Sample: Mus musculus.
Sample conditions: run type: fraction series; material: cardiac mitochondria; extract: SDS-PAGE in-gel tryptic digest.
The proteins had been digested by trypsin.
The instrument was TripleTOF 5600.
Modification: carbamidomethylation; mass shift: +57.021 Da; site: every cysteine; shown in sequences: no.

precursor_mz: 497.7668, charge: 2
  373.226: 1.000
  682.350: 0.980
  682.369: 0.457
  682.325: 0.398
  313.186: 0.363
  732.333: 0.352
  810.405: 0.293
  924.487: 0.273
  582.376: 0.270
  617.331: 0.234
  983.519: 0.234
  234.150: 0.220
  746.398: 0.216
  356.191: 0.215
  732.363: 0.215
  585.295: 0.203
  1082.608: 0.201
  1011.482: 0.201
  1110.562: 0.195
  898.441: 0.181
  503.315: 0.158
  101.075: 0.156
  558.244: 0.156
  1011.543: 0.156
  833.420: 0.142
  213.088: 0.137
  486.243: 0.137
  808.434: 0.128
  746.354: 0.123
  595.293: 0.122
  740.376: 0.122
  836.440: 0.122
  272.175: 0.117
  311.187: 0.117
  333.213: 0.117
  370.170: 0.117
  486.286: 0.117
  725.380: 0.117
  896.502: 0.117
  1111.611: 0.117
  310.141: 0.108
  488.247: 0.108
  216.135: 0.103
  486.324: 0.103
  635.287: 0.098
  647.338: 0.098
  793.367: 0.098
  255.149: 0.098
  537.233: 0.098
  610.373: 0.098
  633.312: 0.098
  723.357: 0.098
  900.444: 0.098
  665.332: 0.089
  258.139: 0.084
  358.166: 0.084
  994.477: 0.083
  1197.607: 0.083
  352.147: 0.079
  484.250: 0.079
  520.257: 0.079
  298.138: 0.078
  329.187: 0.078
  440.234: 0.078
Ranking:
#1 ALQPPDPTR (0.99)
Modified residues: none
Formula: C43H71N13O14
Precursor mass error: -5.3 ppm
Share of listed intensity explained: 21%
Cleavages seen: 4 of 8
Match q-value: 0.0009
From protein: Iron-sulfur cluster co-chaperone protein HscB (Hscb, Q8K3A0)
Observed mass: 993.519 Da
Peak assignments:
ion	m/z
y6	682.35
b3	313.19
y7	810.41
y3-NH3	356.19
y5	585.30
int. PPD	310.14
y4	488.25
y6-NH3	665.33